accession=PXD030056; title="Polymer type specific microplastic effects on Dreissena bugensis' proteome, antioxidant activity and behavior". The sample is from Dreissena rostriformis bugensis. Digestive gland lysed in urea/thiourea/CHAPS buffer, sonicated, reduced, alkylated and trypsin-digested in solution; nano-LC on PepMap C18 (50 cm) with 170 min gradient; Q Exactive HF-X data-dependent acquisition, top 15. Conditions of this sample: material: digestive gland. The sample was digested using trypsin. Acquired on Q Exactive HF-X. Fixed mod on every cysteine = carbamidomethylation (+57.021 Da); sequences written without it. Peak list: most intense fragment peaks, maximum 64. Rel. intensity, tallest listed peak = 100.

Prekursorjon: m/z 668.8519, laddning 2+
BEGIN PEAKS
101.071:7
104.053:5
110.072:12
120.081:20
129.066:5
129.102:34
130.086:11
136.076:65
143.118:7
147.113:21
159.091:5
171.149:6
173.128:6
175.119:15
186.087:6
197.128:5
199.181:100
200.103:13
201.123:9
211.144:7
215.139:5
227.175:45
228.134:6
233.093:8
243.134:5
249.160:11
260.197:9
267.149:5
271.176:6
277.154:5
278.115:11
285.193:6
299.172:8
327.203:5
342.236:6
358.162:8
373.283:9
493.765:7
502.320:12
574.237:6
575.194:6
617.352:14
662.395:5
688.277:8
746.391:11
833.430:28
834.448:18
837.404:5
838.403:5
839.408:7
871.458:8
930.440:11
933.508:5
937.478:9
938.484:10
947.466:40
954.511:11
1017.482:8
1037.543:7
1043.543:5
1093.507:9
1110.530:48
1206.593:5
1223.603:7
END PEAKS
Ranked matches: {"LLYNSEDELIK": "99%"}
Monoisotopic mass: 1335.6922 Da; Precursor error: -2.2 ppm; Share of listed intensity explained: 63%; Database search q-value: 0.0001; Protein: Myosin ID (DPMN_061933, A0A9D4HHM2); Residues: 540-550; Precursor neutral mass: 1335.689 Da
Peak labels: 199.181 [a2]; 136.076 [imm(Y)]; 1110.530 [y9]; 227.175 [b2]; 947.466 [y8]; 129.102 [y1-H2O]; 833.430 [y7]; 147.113 [y1]; 617.352 [y5]; 502.320 [y4]; 930.440 [y8-NH3]; 249.160 [internal LY-CO]; 278.115 [internal YN]; 130.086 [y1-NH3]; 746.391 [y6]; 260.197 [y2]; 373.283 [y3]; 1093.507 [y9-NH3]; 358.162 [internal DEL]; 1223.603 [y10]; 277.154 [internal LY]; 215.139 [internal EL-CO]; 1206.593 [y10-NH3]; 243.134 [internal EL]